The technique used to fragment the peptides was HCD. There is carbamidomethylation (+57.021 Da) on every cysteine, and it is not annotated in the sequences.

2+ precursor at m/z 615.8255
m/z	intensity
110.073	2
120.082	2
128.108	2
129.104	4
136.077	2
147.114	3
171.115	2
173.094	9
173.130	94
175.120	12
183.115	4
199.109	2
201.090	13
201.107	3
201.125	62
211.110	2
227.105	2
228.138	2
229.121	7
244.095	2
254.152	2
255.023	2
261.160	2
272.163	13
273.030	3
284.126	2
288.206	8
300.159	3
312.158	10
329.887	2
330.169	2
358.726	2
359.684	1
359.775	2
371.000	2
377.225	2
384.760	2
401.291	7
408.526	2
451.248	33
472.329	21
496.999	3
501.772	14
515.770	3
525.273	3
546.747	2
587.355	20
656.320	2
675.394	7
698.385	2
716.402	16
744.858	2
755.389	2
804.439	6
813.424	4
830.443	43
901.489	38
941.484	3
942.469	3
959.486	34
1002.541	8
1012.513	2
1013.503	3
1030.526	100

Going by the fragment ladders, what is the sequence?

Precursor m/z 615.8255 at 2+ works out to 1229.636 Da neutral mass.

y ladder, read from the C-terminal end, beginning with water plus a proton (19.018):
y1 175.120: +156.102 = R
y2 288.206: +113.086 = L/I
y3 401.291: +113.085 = L/I
y4 472.329: +71.038 = A
y5 587.355: +115.026 = D
y6 716.402: +129.047 = E
y7 830.443: +114.041 = N
y8 959.486: +129.043 = E
y9 1030.526: +71.040 = A
Subtracting the last y ion from MH+: 200.12 = a gap that fits L/I + S, or T + V (order open)

b ladder as read from the N-terminus, with a proton (1.007) as the base:
b2 201.125: +200.118 = a gap that fits L/I + S, or T + V (order open)
b3 272.163: +71.038 = A

Result: (200.118 Da)AENEDALLR, incomplete where a mass is shown. L = Leu or Ile.

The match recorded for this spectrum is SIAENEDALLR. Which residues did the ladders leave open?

Gap 200.118 -> SI (200.116)
Peptide mass: 1229.625 Da (calculated).

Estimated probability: 0.99
Ion assignments: int. AE-CO = 173.09 | a2 = 173.13 | y1 = 175.12 | b2-H2O = 183.12 | int. AE = 201.09 | b2 = 201.13 | int. EN = 244.10 | b3-H2O = 254.15 | b3 = 272.16 | y2 = 288.21 | int. DAL = 300.16 | y3 = 401.29 | y4 = 472.33 | y9^2 = 515.77 | y5 = 587.36 | y6-H2O = 698.39 | y6 = 716.40 | y7-NH3 = 813.42 | y7 = 830.44 | y8-H2O = 941.48 | y8-NH3 = 942.47 | y8 = 959.49 | y9-H2O = 1012.51 | y9-NH3 = 1013.50 | y9 = 1030.53